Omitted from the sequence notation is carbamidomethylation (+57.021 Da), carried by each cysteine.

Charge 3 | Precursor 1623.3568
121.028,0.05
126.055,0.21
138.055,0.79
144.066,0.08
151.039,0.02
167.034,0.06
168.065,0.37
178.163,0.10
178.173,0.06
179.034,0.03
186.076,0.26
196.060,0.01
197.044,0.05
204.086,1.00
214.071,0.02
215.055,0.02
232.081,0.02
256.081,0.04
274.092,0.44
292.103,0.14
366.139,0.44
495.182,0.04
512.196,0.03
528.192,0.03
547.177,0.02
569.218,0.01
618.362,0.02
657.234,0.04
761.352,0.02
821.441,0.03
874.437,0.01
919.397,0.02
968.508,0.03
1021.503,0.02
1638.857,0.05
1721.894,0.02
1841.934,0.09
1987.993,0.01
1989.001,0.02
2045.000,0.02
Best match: MTQESALIFPFLNK plus an N-glycan near 3227 Da; its composition is open, taking the precursor as the M+2 isotope peak
Confidence in the match: fairly high, 90%
Also possible: none close
Fragment annotation: 138.06 = HexNAc fragment oxonium; 144.07 = HexNAc fragment oxonium; 168.07 = HexNAc-2H2O oxonium; 186.08 = HexNAc-H2O oxonium; 204.09 = HexNAc oxonium; 274.09 = NeuAc-H2O oxonium; 292.10 = NeuAc oxonium; 366.14 = HexHexNAc oxonium; 512.20 = HexHexNAcFuc oxonium; 528.19 = Hex2HexNAc oxonium; 618.36 = y5; 657.23 = HexHexNAcNeuAc oxonium; 761.35 = b7; 874.44 = b8; 1021.50 = b9; 1638.86 = Y0; 1841.93 = Y1; 1987.99 = Y1+Fuc; 1989.00 = Y1+Fuc isotope; 2045.00 = Y2

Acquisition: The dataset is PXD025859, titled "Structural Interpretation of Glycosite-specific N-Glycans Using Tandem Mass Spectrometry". Conditions of this sample: organism: Mus musculus; material: brain; treatment: untreated; extract: C18 desalting, MAX then HILIC glycopeptide enrichment. The digest was prepared with trypsin. Tandem mass spectra were obtained on Orbitrap Fusion Lumos by means of HCD fragmentation.